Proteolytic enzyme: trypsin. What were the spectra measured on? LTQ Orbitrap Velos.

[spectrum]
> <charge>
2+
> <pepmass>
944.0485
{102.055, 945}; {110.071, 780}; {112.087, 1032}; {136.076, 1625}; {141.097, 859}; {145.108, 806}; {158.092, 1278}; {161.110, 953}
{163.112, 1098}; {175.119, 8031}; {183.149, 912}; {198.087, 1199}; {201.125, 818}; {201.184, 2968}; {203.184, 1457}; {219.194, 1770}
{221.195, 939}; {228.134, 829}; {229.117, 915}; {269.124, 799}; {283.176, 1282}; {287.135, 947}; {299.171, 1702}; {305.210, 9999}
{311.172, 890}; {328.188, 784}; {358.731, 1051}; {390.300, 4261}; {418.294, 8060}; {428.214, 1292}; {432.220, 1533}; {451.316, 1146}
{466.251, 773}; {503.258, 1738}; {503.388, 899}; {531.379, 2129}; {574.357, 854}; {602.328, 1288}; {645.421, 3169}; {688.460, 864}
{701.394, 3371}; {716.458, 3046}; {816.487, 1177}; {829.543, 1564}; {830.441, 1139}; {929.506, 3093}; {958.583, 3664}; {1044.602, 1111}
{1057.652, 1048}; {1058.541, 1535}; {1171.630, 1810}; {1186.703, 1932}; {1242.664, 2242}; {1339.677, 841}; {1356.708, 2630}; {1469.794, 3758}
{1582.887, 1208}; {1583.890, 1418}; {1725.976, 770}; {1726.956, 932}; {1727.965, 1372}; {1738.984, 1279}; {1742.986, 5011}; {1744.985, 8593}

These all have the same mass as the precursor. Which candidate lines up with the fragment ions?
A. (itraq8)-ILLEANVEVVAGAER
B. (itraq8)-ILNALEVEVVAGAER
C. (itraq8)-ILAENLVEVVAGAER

Answer: B ((itraq8)-ILNALEVEVVAGAER).

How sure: 99%
Identified fragments:
305.21 → tag ion
418.29 → b1
175.12 → y1
390.30 → a1
1469.79 → y14
958.58 → b6
701.39 → y7
645.42 → b3
929.51 → y9
716.46 → b4
1356.71 → y13
1242.66 → y12
531.38 → b2
1186.70 → b8
1171.63 → y11
503.26 → y5
299.17 → internal-LNA
829.54 → b5
1058.54 → y10
432.22 → y4
428.21 → internal-NALE
602.33 → y6
158.09 → y1-NH3
830.44 → y8
1057.65 → b7
112.09 → immonium R-NH3
287.14 → y2-NH3
102.06 → immonium E
229.12 → internal-EV
503.39 → a2
688.46 → a4
1339.68 → y13-NH3
228.13 → internal-LN
201.13 → internal-EV-CO
328.19 → internal-VEV